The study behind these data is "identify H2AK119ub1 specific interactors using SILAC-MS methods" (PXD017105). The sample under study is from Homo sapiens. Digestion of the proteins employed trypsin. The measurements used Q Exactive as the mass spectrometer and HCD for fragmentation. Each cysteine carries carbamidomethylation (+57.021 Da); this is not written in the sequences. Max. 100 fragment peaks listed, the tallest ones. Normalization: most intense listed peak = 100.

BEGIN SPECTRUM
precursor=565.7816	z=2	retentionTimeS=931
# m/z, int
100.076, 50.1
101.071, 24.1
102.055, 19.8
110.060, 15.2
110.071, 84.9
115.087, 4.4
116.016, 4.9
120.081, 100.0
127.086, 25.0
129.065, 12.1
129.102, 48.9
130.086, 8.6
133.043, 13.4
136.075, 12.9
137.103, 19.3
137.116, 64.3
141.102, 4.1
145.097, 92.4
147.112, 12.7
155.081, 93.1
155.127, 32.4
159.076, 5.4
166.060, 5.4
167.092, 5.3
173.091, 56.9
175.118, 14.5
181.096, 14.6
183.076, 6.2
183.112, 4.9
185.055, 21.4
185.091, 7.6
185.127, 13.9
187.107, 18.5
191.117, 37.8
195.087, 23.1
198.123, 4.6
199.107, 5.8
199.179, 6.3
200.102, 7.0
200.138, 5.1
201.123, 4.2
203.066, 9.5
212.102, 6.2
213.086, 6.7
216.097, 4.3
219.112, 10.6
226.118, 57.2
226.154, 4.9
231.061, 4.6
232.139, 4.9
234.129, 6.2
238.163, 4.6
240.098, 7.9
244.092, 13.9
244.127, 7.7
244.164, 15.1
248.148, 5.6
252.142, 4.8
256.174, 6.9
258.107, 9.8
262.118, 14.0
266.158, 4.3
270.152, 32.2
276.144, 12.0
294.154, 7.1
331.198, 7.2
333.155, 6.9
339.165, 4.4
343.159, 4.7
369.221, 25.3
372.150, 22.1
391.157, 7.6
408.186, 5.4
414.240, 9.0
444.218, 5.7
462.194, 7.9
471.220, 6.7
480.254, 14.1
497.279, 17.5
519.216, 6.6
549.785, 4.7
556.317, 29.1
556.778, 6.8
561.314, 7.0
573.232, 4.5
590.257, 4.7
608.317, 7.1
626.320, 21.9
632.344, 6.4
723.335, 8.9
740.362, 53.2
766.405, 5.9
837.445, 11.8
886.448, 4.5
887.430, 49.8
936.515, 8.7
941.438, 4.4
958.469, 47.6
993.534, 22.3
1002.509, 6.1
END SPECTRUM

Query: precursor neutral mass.
1129.549 Da, where the mass equals 2 times (m/z − 1.00728).

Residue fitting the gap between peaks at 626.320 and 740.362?
Measured gap 114.042 versus residue mass 114.043: a match to asparagine (N).

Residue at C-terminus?
Residue: lysine (K).

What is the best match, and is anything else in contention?
ATAFNEQVDK[Label:13C(6)15N(2)]
Probability: 99%
Alternative assignments: nothing close

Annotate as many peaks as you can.
101.071: immonium Q, 102.055: immonium E, 120.081: immonium F, 137.116: y1-H2O, 145.097: a2, 155.081: b2-H2O, 155.127: y1, 173.091: b2, 191.117: int(AF-CO), 216.097: int(NE-CO), 219.112: int(AF), 226.118: b3-H2O, 240.098: int(EQ-H2O), 244.092: int(NE), 244.127: b3, 252.142: y2-H2O, 258.107: int(EQ), 262.118: int(FN), 270.152: y2, 333.155: int(AFN), 343.159: int(QVD), 369.221: y3, 372.150: int(NEQ), 391.157: int(FNE), 444.218: y7^2+, 462.194: int(AFNE), 471.220: y8-NH3^2+, 480.254: y4-NH3, 497.279: y4, 519.216: int(FNEQ), 556.778: precursor-H2O^2+, 608.317: y5-H2O, 626.320: y5, 723.335: y6-NH3, 740.362: y6, 887.430: y7, 941.438: y8-NH3, 958.469: y8

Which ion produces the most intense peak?
That's immonium F at m/z 120.081, in other words the immonium ion of phenylalanine.

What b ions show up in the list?
b2 and b3.

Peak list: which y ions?
y1, y2, y3, y4, y5, y6, y7 and y8.

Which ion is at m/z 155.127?
m/z 155.127 is identified as y1, representing the last residue (K), charge 1+.